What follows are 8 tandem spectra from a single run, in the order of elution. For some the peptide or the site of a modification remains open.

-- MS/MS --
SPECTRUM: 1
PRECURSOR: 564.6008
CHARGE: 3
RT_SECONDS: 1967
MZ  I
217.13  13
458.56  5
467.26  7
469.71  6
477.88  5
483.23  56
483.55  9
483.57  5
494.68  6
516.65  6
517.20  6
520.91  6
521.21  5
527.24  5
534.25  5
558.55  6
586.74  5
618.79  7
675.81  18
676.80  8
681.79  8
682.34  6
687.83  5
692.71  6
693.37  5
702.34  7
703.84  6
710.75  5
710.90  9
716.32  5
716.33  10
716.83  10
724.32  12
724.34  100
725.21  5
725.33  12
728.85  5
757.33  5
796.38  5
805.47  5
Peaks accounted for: 618.79: y10++ | 675.81: y11++ +N | 724.34: y12++ +P | 483.23: y12+++
Top hit: IMPNSNYHC(+57.02)DLISK (0.60)
Neutral mass: 1690.781 Da

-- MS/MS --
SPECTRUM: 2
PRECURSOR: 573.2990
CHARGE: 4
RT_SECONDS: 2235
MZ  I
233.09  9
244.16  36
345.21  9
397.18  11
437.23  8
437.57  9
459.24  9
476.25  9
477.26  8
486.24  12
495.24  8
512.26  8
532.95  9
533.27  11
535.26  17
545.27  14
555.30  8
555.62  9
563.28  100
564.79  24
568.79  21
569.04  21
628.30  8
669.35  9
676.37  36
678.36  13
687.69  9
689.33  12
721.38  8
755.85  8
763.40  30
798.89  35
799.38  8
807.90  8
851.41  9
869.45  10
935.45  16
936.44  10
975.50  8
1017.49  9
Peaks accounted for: 244.16: y2+ +PK | 345.21: y3+ +T | 476.25: y4+ +M | 563.28: y5+ +S | 676.37: y6+ +L | 763.40: y7+ +S | 935.45: y9+ +GD | 869.45: y16++ | 1017.49: b9+ | 678.36: b12++ +KPI | 807.90: b15++ +GDS | 545.27: y5-H2O+ | 535.26: b5-H2O+ | 689.33: b7-H2O+ | 564.79: b10-NH3++ | 669.35: b12-H2O++ | 798.89: b15-H2O++ | 799.38: b15-NH3++ | 568.79: p-H2O++++ | 569.04: p-NH3++++
Top hit: ETGHKPGYFKPIGDSLSMTPK (0.90)
Modified residues: none | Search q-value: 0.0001 | Neutral mass: 2289.167 Da | Order not shown by the fragments: E1-K5, P6-F9, K10-I12, G13-D14, P20-K21

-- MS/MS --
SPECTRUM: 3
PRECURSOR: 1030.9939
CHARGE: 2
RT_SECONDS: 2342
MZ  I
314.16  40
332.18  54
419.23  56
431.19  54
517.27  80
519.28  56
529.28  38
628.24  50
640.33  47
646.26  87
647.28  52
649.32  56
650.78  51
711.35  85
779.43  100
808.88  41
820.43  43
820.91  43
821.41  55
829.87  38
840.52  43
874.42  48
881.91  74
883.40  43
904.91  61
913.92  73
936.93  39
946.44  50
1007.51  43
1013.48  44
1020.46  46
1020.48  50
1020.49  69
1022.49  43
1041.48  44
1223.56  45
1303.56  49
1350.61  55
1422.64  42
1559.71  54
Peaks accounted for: 519.28: y5+ | 1020.48: y10+ | 1350.61: y14+ | 881.91: y18++ | 640.33: b6+ | 711.35: b7+ +A | 1041.48: b11+ | 650.78: b14++ +GSD | 946.44: y9-NH3+ | 936.93: y19-H2O++ | 821.41: b9-H2O+ | 913.92: b19-NH3++ | 1022.49: p-NH3++
Top hit: GLQFGHAGAMAGSDLETAEAK (0.90)
Modified residues: none | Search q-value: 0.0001 | Neutral mass: 2059.973 Da | Order not shown by the fragments: G1-Q3, F4-H6, G8-A11, G12-D14, L15-E16, T17-K21

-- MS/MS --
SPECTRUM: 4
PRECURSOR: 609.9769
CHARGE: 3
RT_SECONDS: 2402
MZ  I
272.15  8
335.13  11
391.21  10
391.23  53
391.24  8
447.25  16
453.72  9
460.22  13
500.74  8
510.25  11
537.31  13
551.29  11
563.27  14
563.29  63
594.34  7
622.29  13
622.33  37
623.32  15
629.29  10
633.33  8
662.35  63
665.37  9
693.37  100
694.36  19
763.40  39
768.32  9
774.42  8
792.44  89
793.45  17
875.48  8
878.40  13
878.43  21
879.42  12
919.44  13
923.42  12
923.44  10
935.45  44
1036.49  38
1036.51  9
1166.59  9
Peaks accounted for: 391.23: y3+ +PFK | 563.29: y5+ +GD | 662.35: y6+ +V | 763.40: y7+ +T | 878.43: y8+ +D | 935.45: y9+ +G | 1036.49: y10+ +T | 551.29: b6+ | 622.33: b7+ +A | 693.37: b8+ +A | 792.44: b9+ +V | 447.25: b10++ +T | 1166.59: b13+ +GDT | 633.33: b14++ +V | 774.42: b9-H2O+ | 875.48: b10-H2O+ | 665.37: a8+
Top hit: GTLAHAAAVTGDTVGDPFK (0.99)
Modified residues: none | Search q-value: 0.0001 | Neutral mass: 1826.909 Da | Order not shown by the fragments: G1-A6, G15-D16, P17-K19

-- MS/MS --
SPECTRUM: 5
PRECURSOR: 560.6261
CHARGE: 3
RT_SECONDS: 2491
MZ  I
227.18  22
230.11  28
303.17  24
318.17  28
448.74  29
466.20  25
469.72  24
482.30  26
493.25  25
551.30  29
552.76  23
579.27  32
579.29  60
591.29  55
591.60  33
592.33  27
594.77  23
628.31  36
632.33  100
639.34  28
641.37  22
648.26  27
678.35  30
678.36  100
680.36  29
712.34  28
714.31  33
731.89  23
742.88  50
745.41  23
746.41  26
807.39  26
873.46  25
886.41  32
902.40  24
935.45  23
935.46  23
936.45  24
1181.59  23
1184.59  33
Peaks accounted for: 632.33: y6+ | 745.41: y7+ +I | 873.46: y8+ +Q | 551.30: y10++ +VE | 466.20: b4+ | 579.29: b5+ +L | 678.36: b6+ +V | 807.39: b7+ +E | 935.46: b8+ +Q | 493.25: y9-NH3++
Top hit: NHVDLVEQIDGAEIK (0.90)
Modified residues: none | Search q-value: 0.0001 | Neutral mass: 1678.856 Da | Order not shown by the fragments: N1-D4, D10-K15

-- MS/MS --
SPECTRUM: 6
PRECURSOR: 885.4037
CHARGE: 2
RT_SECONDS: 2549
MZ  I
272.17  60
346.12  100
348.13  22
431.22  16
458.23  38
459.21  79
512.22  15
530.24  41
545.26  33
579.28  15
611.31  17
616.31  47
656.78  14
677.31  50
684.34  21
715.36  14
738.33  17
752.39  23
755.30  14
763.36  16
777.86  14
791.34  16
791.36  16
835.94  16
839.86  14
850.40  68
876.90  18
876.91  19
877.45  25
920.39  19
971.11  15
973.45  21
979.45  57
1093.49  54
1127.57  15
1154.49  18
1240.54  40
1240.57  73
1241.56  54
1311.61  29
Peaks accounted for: 272.17: y2+ +PR | 458.23: y4+ +GE | 545.26: y5+ +S | 616.31: y6+ +A | 763.36: y7+ +F | 850.40: y8+ +S | 979.45: y9+ +E | 1093.49: y10+ +N | 1240.57: y11+ +F | 1311.61: y12+ +A | 346.12: b3+ +SEE | 459.21: b4+ +I | 530.24: b5+ +A | 677.31: b6+ +F | 791.36: b7+ +N | 920.39: b8+ +E | 1154.49: b10+ +SF | 876.90: p-NH3++
Top hit: SEEIAFNESFASGEPR (0.99)
Modified residues: none | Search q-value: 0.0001 | Neutral mass: 1768.793 Da | Order not shown by the fragments: S1-E3, G13-E14, P15-R16

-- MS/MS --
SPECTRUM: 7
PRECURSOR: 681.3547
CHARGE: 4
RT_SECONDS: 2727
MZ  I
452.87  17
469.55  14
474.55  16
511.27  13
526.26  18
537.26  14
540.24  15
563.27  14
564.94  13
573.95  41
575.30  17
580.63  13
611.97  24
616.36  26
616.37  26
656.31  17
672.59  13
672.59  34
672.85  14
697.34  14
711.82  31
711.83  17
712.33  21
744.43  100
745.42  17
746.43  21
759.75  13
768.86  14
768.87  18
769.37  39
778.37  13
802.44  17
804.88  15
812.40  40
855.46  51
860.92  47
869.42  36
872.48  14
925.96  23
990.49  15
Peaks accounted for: 616.37: y5+ | 744.43: y6+ +Q | 872.48: y7+ +Q | 656.31: b11++ | 812.40: b14++ +QLA | 869.42: b15++ +N | 925.96: b16++ +L | 855.46: y7-NH3+ | 526.26: b5-NH3+ | 711.83: b12-NH3++ | 860.92: b15-NH3++ | 712.33: b12-NH3++ isotope
Top hit: QITAEREQMHSQLANLQQDLLQK (0.90)
Modified residues: none | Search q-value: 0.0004 | Neutral mass: 2721.390 Da | Order not shown by the fragments: Q1-S11, Q12-A14, D19-K23

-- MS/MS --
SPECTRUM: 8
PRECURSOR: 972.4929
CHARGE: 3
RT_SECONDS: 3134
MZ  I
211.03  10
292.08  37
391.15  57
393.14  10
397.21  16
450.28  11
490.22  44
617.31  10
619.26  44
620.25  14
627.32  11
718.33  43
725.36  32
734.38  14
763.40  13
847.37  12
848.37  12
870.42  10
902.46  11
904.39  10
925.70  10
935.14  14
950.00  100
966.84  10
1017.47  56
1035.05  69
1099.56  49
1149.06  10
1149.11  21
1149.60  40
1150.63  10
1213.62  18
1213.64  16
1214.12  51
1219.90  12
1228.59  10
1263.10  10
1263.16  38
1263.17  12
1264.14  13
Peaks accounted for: 763.40: y7+ | 725.36: y14++ | 950.00: y18++ | 1035.05: y20++ +GI | 1099.56: y21++ +E | 1149.11: y22++ +V | 1213.62: y23++ +E | 1263.16: y24++ +V | 292.08: b2+ +MC(+57.02) | 391.15: b3+ +V | 490.22: b4+ +V | 619.26: b5+ +E | 718.33: b6+ +V | 847.37: b7+ +E | 904.39: b8+ +G | 1017.47: b9+ +I | 1263.10: b24-H2O++ | 397.21: internal EGIP | 450.28: internal PRPV | 848.37: b7+ isotope | 1149.60: y22++ isotope
Top hit: MC(+57.02)VVEVEGIPRPVPAC(+57.02)STAVSDGMIIK (0.90)
Modified residues: carbamidomethylation on C2 and carbamidomethylation on C16 | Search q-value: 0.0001 | Neutral mass: 2914.457 Da | Order not shown by the fragments: M1-C2, P10-V13, P14-V20, S21-K27

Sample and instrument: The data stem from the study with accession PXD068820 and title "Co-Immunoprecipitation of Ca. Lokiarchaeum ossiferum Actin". Taxonomy: Candidatus Lokiarchaeum ossiferum. The sample: material: formaldehyde-crosslinked cell lysate; treatment: anti-Lokiactin antibody pull-down; extract: immunoprecipitation, on-bead digest. The digest was prepared with trypsin. Acquisition was done on timsTOF HT.